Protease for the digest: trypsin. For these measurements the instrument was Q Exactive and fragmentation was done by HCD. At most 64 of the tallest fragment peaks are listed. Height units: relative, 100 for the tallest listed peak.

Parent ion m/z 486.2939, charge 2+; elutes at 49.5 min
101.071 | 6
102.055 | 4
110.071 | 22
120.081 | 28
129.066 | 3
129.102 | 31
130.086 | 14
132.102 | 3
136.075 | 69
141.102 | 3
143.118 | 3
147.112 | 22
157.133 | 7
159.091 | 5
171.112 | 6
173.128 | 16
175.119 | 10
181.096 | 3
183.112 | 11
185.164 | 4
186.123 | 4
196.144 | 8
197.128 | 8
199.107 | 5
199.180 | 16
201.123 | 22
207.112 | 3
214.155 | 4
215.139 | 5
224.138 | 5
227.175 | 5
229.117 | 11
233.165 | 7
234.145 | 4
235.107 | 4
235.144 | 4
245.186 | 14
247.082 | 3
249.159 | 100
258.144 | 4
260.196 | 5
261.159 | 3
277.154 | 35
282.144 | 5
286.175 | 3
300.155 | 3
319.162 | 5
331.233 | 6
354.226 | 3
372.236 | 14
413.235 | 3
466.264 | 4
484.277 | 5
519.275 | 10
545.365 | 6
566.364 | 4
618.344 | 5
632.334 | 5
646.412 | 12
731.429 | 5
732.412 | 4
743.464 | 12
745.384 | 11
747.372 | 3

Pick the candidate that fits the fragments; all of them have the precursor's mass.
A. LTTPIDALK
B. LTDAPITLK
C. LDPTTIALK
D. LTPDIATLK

C
Looking at matched b and y ions, we get 5 for A, 3 for B, 8 for C and 4 for D.

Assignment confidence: very high
Fragment annotation: 147.112 y1, 260.196 y2, 331.233 y3, 545.365 y5, 646.412 y6, 743.464 y7, 372.236 y7++, 229.117 b2, 129.102 y1-H2O, 130.086 y1-NH3, 201.123 a2